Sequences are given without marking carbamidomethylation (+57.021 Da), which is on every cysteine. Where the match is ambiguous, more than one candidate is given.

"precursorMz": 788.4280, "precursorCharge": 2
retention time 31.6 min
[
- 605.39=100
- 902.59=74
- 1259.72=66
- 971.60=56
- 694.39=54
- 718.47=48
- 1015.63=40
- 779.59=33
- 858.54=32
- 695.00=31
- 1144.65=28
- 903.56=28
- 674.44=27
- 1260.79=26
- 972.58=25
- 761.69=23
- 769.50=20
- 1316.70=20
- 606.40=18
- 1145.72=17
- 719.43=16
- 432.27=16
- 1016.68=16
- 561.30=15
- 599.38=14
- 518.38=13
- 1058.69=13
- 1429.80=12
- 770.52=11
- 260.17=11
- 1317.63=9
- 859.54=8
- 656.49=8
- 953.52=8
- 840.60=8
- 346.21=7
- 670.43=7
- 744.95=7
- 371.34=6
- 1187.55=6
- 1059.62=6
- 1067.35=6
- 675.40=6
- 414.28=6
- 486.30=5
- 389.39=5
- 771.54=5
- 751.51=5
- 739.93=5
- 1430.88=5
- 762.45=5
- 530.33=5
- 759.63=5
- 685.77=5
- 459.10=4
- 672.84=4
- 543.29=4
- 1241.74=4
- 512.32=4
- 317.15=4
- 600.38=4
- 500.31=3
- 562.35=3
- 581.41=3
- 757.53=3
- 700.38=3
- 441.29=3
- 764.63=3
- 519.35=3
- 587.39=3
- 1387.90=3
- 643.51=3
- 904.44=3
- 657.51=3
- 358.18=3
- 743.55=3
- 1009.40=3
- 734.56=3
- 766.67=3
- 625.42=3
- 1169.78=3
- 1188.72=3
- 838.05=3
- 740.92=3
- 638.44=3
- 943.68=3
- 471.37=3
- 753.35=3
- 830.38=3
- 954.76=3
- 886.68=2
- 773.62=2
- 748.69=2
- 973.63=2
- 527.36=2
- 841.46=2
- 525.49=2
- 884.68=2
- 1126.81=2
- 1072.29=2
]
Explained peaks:
mz,ion
260.17,y2+
389.39,y3+
518.38,y4+
605.39,y5+
718.47,y6+
902.59,y8+
1015.63,y9+
1144.65,y10+
1259.72,y11+
1387.90,y12+
694.39,y12++
744.95,y13++
317.15,b3+
432.27,b4+
561.30,b5+
674.44,b6+
858.54,b8+
971.60,b9+
1058.69,b10+
1316.70,b12+
1429.80,b13+
371.34,y3-H2O+
500.31,y4-H2O+
587.39,y5-H2O+
1241.74,y11-H2O+
414.28,b4-H2O+
543.29,b5-H2O+
656.49,b6-H2O+
769.50,b7-H2O+
840.60,b8-H2O+
953.52,b9-H2O+
779.59,precursor-H2O++
519.35,y4+ iso1
562.35,b5+ iso1
606.40,y5+ iso1
675.40,b6+ iso1
719.43,y6+ iso1
770.52,b7-H2O+ iso1
859.54,b8+ iso1
903.56,y8+ iso1
972.58,b9+ iso1
1016.68,y9+ iso1
1059.62,b10+ iso1
1145.72,y10+ iso1
1260.79,y11+ iso1
1317.63,b12+ iso1
1430.88,b13+ iso1
Top candidate: STKDELLAISEELK (secure)
Mods: none
Calculated mass: 1574.8403 Da
Mass error: +0.7 ppm
Bond coverage: 12 of 13
Protein's organism: Eubacterium limosum
Observed mass: 1574.841 Da
Order taken from the database: L7-A8

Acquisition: Species sampled: Eubacterium limosum. Cells lysed (RIPA, urea/thiourea), TCA precipitated, reduced, alkylated, trypsin digested; online 2D LC (high-pH C18 in 8 fractions, then low-pH C18) on Orbitrap Fusion, data-dependent MS/MS. Experimental condition: strain: ATCC 8486; genome: CP019962.1; material: cells; treatment: gamma-butyrobetaine as growth substrate; dose: 50 mM; medium: defined anaerobic low salt medium. Protein cleavage by trypsin. Source instrument: Orbitrap Fusion. Low-resolution MS/MS; allow 0.5 m/z on fragment masses.